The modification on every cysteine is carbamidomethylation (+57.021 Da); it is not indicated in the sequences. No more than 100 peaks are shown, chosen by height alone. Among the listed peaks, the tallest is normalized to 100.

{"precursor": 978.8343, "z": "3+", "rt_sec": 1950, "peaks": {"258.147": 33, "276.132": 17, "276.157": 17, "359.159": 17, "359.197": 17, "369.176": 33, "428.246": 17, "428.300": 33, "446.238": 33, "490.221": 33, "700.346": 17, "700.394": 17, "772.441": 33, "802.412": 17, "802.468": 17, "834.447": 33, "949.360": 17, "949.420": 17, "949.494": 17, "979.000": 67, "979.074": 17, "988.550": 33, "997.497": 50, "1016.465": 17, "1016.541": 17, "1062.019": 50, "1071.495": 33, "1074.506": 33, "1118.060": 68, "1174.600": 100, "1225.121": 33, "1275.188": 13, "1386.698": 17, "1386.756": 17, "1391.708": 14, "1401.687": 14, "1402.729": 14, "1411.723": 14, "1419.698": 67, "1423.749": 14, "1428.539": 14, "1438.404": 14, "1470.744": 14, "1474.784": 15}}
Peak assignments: 258.147 is b3, 359.197 is y3-NH3, 369.176 is b4-H2O, 700.394 is b7, 802.412 is y16++, 802.468 is y7, 988.550 is y9, 1118.060 is y21++, 1174.600 is y22++, 1225.121 is y23++, 1401.687 is y14-H2O, 1402.729 is b13, 1419.698 is y14
Suggested sequence: LGSEVTIIEFQNAIGAGMDGEVAKQTQK [very likely]
Chemical formula: C126H208N34O44S; Intensity explained: 39%; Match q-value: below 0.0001; Neutral mass: 2933.481 Da; Residues the ladder does not order: L1-S3, E4-V5, I8-N12, G15-D19, G20-E21, V22-K28

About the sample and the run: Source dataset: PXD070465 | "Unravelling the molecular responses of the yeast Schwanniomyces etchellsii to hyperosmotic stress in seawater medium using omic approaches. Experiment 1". The sample: organism: Schwanniomyces etchellsii; strain: CECT 11406; material: yeast cells. The peptides result from digestion with trypsin. Acquisition instrument: TripleTOF 6600+.